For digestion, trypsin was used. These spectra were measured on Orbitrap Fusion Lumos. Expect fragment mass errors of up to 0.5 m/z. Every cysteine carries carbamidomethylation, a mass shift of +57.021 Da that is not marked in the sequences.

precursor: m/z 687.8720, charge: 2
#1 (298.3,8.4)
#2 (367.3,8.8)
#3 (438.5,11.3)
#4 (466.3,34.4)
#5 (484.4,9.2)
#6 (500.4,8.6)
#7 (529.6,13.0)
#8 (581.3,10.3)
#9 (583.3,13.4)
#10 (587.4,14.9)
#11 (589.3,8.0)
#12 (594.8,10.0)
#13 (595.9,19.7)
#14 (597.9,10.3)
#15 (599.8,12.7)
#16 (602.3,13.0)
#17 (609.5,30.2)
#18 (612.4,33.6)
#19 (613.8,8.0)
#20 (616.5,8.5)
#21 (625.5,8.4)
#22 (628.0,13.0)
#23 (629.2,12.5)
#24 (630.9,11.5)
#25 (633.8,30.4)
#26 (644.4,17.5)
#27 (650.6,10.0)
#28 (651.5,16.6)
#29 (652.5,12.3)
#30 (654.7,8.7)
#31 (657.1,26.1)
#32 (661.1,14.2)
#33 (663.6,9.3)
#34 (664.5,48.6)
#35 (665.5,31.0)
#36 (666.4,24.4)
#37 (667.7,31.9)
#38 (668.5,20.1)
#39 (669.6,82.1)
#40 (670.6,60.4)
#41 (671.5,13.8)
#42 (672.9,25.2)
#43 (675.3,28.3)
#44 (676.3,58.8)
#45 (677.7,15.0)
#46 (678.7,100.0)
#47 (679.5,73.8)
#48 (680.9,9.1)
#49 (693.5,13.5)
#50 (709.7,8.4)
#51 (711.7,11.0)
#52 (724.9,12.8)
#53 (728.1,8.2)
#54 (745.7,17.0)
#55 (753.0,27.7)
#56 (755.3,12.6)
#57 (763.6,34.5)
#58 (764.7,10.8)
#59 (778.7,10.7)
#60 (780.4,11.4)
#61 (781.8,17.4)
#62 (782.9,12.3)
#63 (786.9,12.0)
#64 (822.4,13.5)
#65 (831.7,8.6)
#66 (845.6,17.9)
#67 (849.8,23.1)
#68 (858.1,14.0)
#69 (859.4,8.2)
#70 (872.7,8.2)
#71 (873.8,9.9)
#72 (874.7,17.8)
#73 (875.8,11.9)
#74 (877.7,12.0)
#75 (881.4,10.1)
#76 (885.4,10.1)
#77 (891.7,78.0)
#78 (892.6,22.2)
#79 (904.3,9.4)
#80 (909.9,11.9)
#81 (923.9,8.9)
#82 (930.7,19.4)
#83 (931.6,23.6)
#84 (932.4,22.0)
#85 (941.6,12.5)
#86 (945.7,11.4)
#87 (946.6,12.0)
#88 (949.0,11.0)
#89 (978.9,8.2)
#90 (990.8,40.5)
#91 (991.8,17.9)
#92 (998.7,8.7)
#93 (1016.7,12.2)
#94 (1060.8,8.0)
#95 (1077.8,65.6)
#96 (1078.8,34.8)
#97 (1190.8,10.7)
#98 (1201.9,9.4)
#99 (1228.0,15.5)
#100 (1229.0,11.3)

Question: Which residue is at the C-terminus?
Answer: Arginine, written R.

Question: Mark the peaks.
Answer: 664.5 [y5], 763.6 [y6 +V], 891.7 [y7 +Q], 990.8 [y8 +V], 1077.8 [y9 +S], 1190.8 [y10 +I], 298.3 [b3 +SPI], 484.4 [b5 +SV], 612.4 [b6 +Q], 367.3 [b4-18], 764.7 [y6 M+1], 892.6 [y7 M+1], 991.8 [y8 M+1], 1078.8 [y9 M+1]

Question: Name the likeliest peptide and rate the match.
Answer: SPISVQVNDFIR [near certain, 99%]

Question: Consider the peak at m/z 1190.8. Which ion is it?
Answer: m/z 1190.8 is due to y10, that is, the last 10 residues (ISVQVNDFIR), charge 1+.

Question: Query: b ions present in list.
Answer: b3, b5 and b6.